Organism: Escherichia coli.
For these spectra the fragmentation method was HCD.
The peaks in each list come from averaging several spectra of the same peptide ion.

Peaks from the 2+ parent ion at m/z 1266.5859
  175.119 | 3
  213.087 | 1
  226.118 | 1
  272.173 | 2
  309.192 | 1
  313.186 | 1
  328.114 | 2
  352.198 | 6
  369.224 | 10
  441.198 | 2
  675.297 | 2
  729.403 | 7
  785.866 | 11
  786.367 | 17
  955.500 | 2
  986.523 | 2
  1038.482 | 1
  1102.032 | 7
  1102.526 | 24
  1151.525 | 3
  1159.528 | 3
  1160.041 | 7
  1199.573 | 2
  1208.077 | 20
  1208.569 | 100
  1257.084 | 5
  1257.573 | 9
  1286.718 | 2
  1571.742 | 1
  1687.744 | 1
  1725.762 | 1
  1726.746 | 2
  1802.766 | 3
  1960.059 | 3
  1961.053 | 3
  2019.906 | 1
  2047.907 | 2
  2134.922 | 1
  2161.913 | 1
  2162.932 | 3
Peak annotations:
- y1, 175.119
- y2, 272.173
- y3, 369.224
- y7, 729.403
- y9, 955.500
- b2, 213.087
- b3, 328.114
- b4, 441.198
- b6, 675.297
- y3-NH3, 352.198
- parent-H2O++, 1257.573
Match: DPDIYAIGDCASCPRPEGGFVPPR
Estimated confidence: 0.90
Modified residues: none
Calculated monoisotopic mass: 2531.1573 Da
Backbone bonds with an ion: 9 of 23
Taxon: Escherichia coli